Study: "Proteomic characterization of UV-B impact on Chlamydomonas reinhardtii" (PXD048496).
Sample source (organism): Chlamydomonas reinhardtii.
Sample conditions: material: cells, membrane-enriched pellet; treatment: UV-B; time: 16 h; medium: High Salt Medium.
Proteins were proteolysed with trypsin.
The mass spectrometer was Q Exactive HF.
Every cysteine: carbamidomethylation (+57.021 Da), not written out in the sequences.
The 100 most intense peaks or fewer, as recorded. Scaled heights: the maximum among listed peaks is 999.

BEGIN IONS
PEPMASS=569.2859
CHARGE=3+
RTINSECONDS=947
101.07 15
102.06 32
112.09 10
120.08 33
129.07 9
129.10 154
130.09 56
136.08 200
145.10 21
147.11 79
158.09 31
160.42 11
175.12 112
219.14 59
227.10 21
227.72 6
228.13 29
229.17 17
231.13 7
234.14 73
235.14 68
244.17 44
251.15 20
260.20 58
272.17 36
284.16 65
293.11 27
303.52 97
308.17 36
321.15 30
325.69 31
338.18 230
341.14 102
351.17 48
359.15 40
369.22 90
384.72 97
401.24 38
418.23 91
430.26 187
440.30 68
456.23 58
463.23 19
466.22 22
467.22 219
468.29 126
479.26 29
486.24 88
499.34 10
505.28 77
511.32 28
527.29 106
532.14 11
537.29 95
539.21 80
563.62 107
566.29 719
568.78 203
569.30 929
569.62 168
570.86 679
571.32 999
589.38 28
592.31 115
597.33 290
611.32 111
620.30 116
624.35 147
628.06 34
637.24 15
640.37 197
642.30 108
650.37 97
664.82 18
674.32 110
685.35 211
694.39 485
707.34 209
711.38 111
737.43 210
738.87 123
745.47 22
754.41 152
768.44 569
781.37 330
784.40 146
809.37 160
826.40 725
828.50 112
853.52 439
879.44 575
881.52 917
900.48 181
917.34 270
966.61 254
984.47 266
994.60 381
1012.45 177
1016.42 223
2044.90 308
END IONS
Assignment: (+27.99)-RIAVENDGEKVEYR
Chance of being right: 45%
Close rivals: nothing close
Measured neutral mass: 1704.836 Da
Matched peaks: 102.06 immonium E, 112.09 immonium R-NH3, 136.08 immonium Y, 158.09 y1-NH3, 175.12 y1, 321.15 y2-NH3, 338.18 y2, 369.22 b3, 440.30 a4, 467.22 y3, 468.29 b4, 563.62 parent-NH3+++, 566.29 y4, 597.33 b5, 611.32 b11-H2O++, 694.39 y5, 711.38 b6, 809.37 b7-NH3, 826.40 b7, 984.47 a9, 1012.45 b9